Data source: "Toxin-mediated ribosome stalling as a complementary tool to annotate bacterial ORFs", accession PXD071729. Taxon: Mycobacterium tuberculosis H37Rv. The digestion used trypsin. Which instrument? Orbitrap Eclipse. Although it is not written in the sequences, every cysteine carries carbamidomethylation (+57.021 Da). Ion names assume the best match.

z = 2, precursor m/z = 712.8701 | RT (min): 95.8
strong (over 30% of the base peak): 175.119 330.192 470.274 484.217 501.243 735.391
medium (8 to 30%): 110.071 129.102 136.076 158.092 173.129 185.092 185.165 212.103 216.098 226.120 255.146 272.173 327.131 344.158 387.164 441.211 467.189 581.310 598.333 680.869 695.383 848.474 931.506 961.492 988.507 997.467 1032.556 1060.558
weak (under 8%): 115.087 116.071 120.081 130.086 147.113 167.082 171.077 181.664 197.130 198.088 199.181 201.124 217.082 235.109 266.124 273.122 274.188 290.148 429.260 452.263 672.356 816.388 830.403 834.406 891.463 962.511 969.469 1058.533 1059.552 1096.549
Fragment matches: y1 +R at 175.119, y2 +P at 272.173, y4 +PT at 470.274, y5 +Q at 598.333, y6 +H at 735.391, y7 +L at 848.474, b3 +GAS at 216.098, y1-NH3 at 158.092, y2-NH3 at 255.146, y4-H2O at 452.263, y5-NH3 at 581.310, y9-CH4SO at 1032.556, b3-H2O at 198.088, precursor-CH4SO 2+ at 680.869, imm H at 110.071
Putative peptide: GASLTM[Oxidation]LHQPTPR (prob. 99%)
Elemental formula: C60H101N19O19S
Calculated mass: 1423.7242 Da
Bonds covered: 7 of 12
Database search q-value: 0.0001
Protein's organism: Mycobacterium tuberculosis
Neutral mass: 1423.726 Da